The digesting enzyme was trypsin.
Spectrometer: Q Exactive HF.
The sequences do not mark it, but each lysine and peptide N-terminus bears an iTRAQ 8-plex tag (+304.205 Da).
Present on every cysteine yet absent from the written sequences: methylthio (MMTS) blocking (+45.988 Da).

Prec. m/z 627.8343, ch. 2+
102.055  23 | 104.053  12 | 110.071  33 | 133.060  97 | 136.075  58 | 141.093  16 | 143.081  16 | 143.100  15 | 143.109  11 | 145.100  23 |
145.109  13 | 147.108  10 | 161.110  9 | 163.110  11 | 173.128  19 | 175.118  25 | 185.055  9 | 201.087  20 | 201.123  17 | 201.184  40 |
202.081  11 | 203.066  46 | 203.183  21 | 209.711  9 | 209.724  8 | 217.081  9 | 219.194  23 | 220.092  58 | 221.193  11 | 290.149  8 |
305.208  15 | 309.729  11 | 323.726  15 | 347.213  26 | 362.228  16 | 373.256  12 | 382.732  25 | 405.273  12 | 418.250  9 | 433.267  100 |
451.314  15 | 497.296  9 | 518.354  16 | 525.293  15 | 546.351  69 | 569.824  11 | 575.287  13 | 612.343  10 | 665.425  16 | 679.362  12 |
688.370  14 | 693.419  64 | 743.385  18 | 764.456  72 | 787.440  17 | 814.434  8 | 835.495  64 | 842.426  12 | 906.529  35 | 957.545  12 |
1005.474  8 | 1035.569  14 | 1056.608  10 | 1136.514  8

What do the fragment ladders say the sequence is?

Precursor m/z 627.8343 at 2+ works out to 1253.654 Da neutral mass.

b series (read from the N-terminus; start 1.007, a proton):
b1 433.267: +432.260 = Q with the terminal +304.21
b2 546.351: +113.084 = L/I
b3 693.419: +147.068 = F
b4 764.456: +71.037 = A
b5 835.495: +71.039 = A
b6 906.529: +71.034 = A
b7 1035.569: +129.040 = E
Subtracting water and the last b ion from MH+: 201.08 = a gap that could be N + S

Sequence with mass gaps: QLFAAAE(201.08 Da). Read L as L or I.

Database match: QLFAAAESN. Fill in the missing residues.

Gap 201.08 -> SN (201.075)
Total: 1253.656 Da calculated, 1253.654 Da from the precursor.

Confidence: 0.99
Peak assignments:
immonium E	102.06
y1	133.06
internal-AA	143.08
internal-AE	201.09
y2-H2O	202.08
y2-NH3	203.07
internal-ES	217.08
y2	220.09
internal-FAA	290.15
a1	405.27
b1	433.27
a2	518.35
b2	546.35
a3	665.43
b3	693.42
b4	764.46
b5	835.50
b6	906.53
b7	1035.57